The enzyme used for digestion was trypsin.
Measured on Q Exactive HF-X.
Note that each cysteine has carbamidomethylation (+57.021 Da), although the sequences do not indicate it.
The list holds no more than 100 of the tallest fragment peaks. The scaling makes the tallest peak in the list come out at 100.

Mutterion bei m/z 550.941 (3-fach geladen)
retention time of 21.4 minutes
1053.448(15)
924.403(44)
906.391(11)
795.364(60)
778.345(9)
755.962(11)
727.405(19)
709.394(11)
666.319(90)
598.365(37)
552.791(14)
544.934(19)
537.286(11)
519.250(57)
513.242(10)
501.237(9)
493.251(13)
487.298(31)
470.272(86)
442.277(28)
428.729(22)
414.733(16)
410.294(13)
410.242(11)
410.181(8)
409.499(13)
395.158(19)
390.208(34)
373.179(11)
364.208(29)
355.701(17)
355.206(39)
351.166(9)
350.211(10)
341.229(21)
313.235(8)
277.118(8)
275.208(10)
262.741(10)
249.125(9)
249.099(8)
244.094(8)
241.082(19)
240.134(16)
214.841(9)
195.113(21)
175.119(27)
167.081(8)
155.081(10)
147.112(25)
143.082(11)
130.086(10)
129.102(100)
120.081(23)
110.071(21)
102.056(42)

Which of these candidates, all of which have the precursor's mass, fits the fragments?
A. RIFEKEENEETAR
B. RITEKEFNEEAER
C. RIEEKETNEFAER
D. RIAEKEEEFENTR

Answer: D (RIAEKEEEFENTR). b and y ion matches: 1 for A, 1 for B, 1 for C and 14 for D.

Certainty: 99%
Fragment matches: 175.119 = y1 | 390.208 = y3 | 519.250 = y4 | 666.319 = y5 | 795.364 = y6 | 924.403 = y7 | 1053.448 = y8 | 341.229 = b3 | 470.272 = b4 | 598.365 = b5 | 727.405 = b6 | 364.208 = b6++ | 428.729 = b7++ | 493.251 = b8++ | 373.179 = y3-NH3 | 501.237 = y4-H2O | 906.391 = y7-H2O | 709.394 = b6-H2O | 355.206 = b6-H2O++ | 313.235 = a3 | 442.277 = a4 | 544.934 = parent-H2O+++ | 244.094 = int EN | 249.125 = int EF-CO | 277.118 = int EF | 102.056 = imm E | 120.081 = imm F